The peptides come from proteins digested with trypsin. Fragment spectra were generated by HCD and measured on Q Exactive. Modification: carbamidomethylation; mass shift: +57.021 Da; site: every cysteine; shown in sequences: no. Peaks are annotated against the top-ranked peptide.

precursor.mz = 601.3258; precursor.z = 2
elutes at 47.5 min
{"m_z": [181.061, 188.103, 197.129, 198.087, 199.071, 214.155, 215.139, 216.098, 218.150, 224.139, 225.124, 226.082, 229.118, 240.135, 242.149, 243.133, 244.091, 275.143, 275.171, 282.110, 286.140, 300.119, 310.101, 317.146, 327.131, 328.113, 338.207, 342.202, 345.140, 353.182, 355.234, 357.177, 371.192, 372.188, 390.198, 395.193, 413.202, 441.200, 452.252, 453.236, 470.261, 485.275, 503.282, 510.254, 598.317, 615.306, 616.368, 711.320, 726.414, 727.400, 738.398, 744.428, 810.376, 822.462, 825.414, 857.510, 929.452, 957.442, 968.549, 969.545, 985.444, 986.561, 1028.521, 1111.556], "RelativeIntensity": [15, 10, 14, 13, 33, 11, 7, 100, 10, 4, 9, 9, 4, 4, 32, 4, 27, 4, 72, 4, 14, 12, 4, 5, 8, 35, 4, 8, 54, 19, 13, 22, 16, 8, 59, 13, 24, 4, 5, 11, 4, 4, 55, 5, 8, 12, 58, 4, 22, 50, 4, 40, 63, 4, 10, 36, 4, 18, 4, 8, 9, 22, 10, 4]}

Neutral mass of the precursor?
Result 1200.637 Da; calc: (m/z − 1.00728) × 2.

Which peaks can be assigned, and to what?
188.103 is a2 | 198.087 is b2-H2O | 199.071 is b2-NH3 | 214.155 is int(LQ-CO) | 215.139 is int(EL-CO) | 216.098 is b2 | 218.150 is y2 | 225.124 is int(EL-H2O) | 226.082 is int(NE-H2O) | 229.118 is int(LD) | 242.149 is int(LQ) | 243.133 is int(EL) | 244.091 is int(NE) | 275.171 is y3 | 286.140 is int(LDG) | 317.146 is a3 | 327.131 is b3-H2O | 328.113 is b3-NH3 | 342.202 is int(LLD) | 345.140 is b3 | 353.182 is int(ELQ-H2O) | 355.234 is int(LQL) | 357.177 is int(NEL) | 371.192 is int(ELQ) | 372.188 is y4-H2O | 390.198 is y4 | 441.200 is b4-NH3 | 470.261 is int(QLLD) | 485.275 is y5-H2O | 503.282 is y5 | 616.368 is y6 | 726.414 is y7-H2O | 727.400 is y7-NH3 | 744.428 is y7 | 857.510 is y8 | 968.549 is y9-H2O

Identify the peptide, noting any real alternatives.
TNELQLLDGAK
Estimated probability: 99%
Also possible: nothing close

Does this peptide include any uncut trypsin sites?
Zero.

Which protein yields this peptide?
Uncharacterized protein (LMXM_27_2170, E9AZC3), residues 1198 to 1208.

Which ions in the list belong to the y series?
y2, y3, y4, y5, y6, y7 and y8.

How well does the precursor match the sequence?
Theory gives m/z 601.3248; the error is then +1.7 ppm.